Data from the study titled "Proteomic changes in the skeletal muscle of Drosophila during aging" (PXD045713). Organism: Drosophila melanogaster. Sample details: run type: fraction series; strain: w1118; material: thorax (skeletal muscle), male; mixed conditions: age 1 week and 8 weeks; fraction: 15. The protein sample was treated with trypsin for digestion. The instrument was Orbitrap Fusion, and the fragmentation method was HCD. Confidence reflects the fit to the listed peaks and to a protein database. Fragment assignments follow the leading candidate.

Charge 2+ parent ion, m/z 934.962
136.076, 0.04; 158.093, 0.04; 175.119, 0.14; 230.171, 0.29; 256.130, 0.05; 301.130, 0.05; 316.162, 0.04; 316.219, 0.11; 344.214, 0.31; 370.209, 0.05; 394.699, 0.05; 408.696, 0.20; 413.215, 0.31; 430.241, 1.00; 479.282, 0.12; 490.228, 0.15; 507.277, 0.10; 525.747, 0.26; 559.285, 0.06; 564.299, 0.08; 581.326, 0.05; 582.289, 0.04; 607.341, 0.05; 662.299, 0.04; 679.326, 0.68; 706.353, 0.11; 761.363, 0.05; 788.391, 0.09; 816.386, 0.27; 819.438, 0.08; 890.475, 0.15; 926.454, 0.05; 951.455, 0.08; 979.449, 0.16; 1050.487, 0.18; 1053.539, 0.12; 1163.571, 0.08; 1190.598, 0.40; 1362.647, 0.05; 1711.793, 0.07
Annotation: 430.241 is y4, 679.326 is b4, 1190.598 is y10, 413.215 is y4-NH3, 344.214 is b1, 230.171 is tag ion, 816.386 is b5, 525.747 is b7^2, 1050.487 is b7, 979.449 is b6, 890.475 is y8, 175.119 is y1, 1053.539 is y9, 479.282 is a2, 706.353 is y6, 316.219 is a1, 507.277 is b2, 788.391 is a5, 1163.571 is b8, 951.455 is a6, 819.438 is y7, 564.299 is b3, 559.285 is y5, 301.130 is HY internal, 256.130 is PGT internal, 1362.647 is y12, 926.454 is parent-NH3^2, 316.162 is y3-NH3, 662.299 is b4-NH3, 582.289 is b8^2, 136.076 is immonium Y, 158.093 is y1-NH3
Top hit: (tmt)-NYGDHYAIFEPGTR
Estimated confidence: 99%
Modifications: a TMT 6/10/11-plex tag on the N-terminus | Chemical formula: C82[13C]4H122N21[15N]O25 | Matched intensity: 89% | Bond coverage: 11 of 13 | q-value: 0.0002 | Observed mass: 1867.909 Da | Order taken from the database: P11-T13